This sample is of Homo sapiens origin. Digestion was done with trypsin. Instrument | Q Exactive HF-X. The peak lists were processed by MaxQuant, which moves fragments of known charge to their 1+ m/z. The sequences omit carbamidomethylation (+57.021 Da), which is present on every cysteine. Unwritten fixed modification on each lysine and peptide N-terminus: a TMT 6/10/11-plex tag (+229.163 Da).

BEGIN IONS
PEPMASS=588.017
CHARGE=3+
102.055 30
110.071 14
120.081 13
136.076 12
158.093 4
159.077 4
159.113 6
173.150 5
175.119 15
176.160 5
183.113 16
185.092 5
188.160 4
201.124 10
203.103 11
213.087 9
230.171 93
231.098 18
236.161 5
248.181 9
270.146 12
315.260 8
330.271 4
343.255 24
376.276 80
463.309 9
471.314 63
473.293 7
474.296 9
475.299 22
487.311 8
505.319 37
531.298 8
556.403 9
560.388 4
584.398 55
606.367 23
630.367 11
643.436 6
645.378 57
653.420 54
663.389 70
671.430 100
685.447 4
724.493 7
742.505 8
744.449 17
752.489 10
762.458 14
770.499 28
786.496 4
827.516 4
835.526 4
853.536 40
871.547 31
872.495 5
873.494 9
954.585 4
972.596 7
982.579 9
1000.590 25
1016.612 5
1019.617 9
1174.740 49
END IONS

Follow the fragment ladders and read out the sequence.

A neutral mass of 1761.029 Da follows from the precursor at m/z 588.017 with charge 3+.

The y series is read from the C-terminus and starts from water plus a proton (19.018):
y1 376.276: +357.258 = K(+229.16)
y2 505.319: +129.043 = E
y3 606.367: +101.048 = T
y4 663.389: +57.022 = G
y5 762.458: +99.069 = V
Gap between the last y ion and the whole peptide (MH+): 999.58 = a gap, left open

b ions: N-terminus first, starting mass one proton (1.007):
b1 343.255: +342.248 = L/I with the terminal +229.16
b2 471.314: +128.059 = Q
b3 584.398: +113.084 = L/I
b4 671.430: +87.032 = S
b5 770.499: +99.069 = V
b6 871.547: +101.048 = T
b7 1000.590: +129.043 = E

The peptide matched here is LQLSVTEVGTEK; its mass is calculated as 1761.029 Da. Caveat: nothing in these steps tells L from I.

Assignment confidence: 99%
Explained peaks: 376.276 is y1 | 505.319 is y2 | 606.367 is y3 | 663.389 is y4 | 762.458 is y5 | 343.255 is b1 | 471.314 is b2 | 584.398 is b3 | 671.430 is b4 | 770.499 is b5 | 871.547 is b6 | 1000.590 is b7 | 487.311 is y2-H2O | 645.378 is y4-H2O | 744.449 is y5-H2O | 873.494 is y6-H2O | 653.420 is b4-H2O | 752.489 is b5-H2O | 853.536 is b6-H2O | 982.579 is b7-H2O | 315.260 is a1 | 556.403 is a3 | 643.436 is a4 | 742.505 is a5 | 972.596 is a7 | 159.077 is internal GT | 183.113 is internal LS-H2O | 201.124 is internal LS | 203.103 is internal TE-CO | 213.087 is internal TE-H2O | 231.098 is internal TE | 102.055 is imm(E) | 230.171 is cleaved tag